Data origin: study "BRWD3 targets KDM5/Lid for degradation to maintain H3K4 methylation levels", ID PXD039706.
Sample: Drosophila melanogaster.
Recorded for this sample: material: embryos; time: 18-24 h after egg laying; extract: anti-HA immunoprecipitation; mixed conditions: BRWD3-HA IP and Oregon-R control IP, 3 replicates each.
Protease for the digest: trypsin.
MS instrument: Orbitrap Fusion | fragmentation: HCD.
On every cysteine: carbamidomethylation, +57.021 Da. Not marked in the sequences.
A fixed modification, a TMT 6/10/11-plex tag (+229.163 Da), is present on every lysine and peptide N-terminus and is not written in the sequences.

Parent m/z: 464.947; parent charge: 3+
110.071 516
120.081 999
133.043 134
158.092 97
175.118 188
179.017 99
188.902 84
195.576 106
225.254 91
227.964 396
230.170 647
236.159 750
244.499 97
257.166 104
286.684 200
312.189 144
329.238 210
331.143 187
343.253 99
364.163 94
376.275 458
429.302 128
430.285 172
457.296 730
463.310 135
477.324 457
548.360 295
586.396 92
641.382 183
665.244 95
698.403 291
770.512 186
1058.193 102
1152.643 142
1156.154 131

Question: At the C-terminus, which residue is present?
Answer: It is lysine (K).

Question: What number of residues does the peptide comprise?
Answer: A total of 9 residues.

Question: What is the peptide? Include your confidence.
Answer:
1) VQPSGFATK	99%

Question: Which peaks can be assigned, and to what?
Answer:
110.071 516 unassigned
120.081 999 immonium F
133.043 134 unassigned
158.092 97 unassigned
175.118 188 unassigned
179.017 99 unassigned
188.902 84 unassigned
195.576 106 unassigned
225.254 91 unassigned
227.964 396 unassigned
230.170 647 cleaved tag
236.159 750 unassigned
244.499 97 unassigned
257.166 104 unassigned
286.684 200 unassigned
312.189 144 unassigned
329.238 210 b1
331.143 187 unassigned
343.253 99 unassigned
364.163 94 unassigned
376.275 458 y1
429.302 128 a2
430.285 172 unassigned
457.296 730 b2
463.310 135 unassigned
477.324 457 y2
548.360 295 y3
586.396 92 unassigned
641.382 183 b4
665.244 95 unassigned
698.403 291 b5
770.512 186 unassigned
1058.193 102 unassigned
1152.643 142 unassigned
1156.154 131 unassigned